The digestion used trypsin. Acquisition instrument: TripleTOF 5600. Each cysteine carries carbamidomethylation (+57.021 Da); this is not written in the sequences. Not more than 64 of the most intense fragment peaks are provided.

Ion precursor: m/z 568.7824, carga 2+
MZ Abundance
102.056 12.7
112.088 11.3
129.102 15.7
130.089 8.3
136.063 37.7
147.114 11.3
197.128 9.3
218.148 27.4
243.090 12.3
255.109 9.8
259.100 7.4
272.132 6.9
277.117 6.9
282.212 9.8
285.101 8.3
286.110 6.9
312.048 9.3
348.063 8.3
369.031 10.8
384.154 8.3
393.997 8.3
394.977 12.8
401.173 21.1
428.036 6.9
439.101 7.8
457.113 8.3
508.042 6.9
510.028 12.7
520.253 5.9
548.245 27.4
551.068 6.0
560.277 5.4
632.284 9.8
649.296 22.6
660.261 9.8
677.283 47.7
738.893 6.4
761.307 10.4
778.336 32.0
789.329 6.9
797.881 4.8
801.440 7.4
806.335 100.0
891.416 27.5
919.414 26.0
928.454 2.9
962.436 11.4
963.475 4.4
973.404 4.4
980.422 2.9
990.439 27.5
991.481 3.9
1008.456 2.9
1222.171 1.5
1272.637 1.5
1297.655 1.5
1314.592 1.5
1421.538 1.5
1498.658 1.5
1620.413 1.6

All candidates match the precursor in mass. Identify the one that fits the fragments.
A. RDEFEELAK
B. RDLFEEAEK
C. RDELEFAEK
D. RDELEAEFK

(A)
Match counts for b and y ions: 9 for A, 3 for B, 4 for C and 4 for D.

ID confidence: high, 99%
Peaks accounted for: y1-H2O at 129.102, y1-NH3 at 130.089, y1 at 147.114, y2 at 218.148, b2-NH3 at 255.109, b2 at 272.132, int. EF at 277.117, b3-NH3 at 384.154, b3 at 401.173, b4 at 548.245, prec-NH3 2+ at 560.277, b5-NH3 at 660.261, b5 at 677.283, b6 at 806.335, a7 at 891.416, b7 at 919.414, y8-H2O at 962.436, b8-NH3 at 973.404, b8 at 990.439